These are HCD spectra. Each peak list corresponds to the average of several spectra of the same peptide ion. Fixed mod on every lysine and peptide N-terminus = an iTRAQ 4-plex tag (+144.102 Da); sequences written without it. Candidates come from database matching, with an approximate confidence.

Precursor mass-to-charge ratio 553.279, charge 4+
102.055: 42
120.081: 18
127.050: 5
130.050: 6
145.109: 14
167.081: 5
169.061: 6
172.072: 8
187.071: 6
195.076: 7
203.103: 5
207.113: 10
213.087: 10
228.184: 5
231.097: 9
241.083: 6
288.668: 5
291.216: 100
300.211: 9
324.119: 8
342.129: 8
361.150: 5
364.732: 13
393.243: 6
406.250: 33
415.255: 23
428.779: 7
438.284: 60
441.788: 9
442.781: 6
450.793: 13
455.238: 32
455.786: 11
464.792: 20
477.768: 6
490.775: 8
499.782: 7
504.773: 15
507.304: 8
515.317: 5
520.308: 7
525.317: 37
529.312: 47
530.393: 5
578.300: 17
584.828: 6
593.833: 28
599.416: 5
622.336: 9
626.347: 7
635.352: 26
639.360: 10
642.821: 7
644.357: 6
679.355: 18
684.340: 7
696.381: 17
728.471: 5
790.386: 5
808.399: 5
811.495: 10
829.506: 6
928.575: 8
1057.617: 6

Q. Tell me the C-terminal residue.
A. Lysine, written K.

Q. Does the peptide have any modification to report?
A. Yes, the peptide carries phosphorylation on S3.

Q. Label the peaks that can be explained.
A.
102.055	imm(E)
120.081	imm(F)
145.109	cleaved tag
169.061	internal EG-H2O
172.072	internal GN
187.071	internal EG
203.103	internal ET-CO
213.087	internal ET-H2O
231.097	internal ET
291.216	y(1)
300.211	b(3)-H3PO4 2+
364.732	b(4)-H3PO4 2+
415.255	b(5)-H3PO4 2+
438.284	y(2)
455.238	b(5)-H2O 2+
464.792	b(6)-H3PO4 2+
504.773	b(6)-H2O 2+
507.304	y(3)-H2O
525.317	y(3)
529.312	b(7)-H3PO4 2+
530.393	b(2)
578.300	b(7) 2+
593.833	b(8)-H3PO4 2+
599.416	b(3)-H3PO4
622.336	y(4)-NH3
639.360	y(4)
642.821	b(8) 2+
644.357	b(9)-H3PO4 2+
684.340	b(9)-H2O 2+
696.381	y(5)
829.506	b(5)-H3PO4
928.575	b(6)-H3PO4
1057.617	b(7)-H3PO4

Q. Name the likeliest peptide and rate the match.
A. KLS[+79.9663]ETVEETEGNSFK [98%]

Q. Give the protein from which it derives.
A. Titin (Ttn, A2ASS6), residues 9142 to 9156.

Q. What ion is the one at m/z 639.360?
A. The identity of the m/z 639.360 peak is y(4): the last 4 residues (NSFK), charge 1+.

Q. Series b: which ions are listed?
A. b2, b7 and b8.

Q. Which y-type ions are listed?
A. y1, y2, y3, y4 and y5.